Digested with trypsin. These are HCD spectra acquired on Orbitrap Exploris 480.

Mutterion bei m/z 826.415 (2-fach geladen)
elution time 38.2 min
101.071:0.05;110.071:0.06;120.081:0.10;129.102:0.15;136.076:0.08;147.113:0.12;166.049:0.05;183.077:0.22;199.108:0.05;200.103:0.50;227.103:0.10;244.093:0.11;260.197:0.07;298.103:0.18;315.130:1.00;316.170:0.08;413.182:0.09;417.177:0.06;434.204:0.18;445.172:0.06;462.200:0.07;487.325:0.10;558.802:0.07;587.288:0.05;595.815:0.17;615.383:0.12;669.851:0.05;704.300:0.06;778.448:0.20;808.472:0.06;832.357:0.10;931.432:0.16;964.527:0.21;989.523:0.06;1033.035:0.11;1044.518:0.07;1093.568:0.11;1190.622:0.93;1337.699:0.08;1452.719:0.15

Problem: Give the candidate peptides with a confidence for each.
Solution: AQDFPEWYQQVIK [99%]

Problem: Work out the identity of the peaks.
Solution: 101.071 = Q immonium; 120.081 = F immonium; 129.102 = y1-H2O; 136.076 = Y immonium; 147.113 = y1; 183.077 = b2-NH3; 199.108 = internal-PE-CO; 200.103 = b2; 227.103 = internal-PE; 244.093 = internal-QD; 260.197 = y2; 298.103 = b3-NH3; 315.130 = b3; 413.182 = internal-PEW; 434.204 = a4; 445.172 = b4-NH3; 462.200 = b4; 487.325 = y4; 595.815 = y9^2; 615.383 = y5; 704.300 = internal-PEWYQ; 778.448 = y6; 964.527 = y7; 1093.568 = y8; 1190.622 = y9; 1337.699 = y10; 1452.719 = y11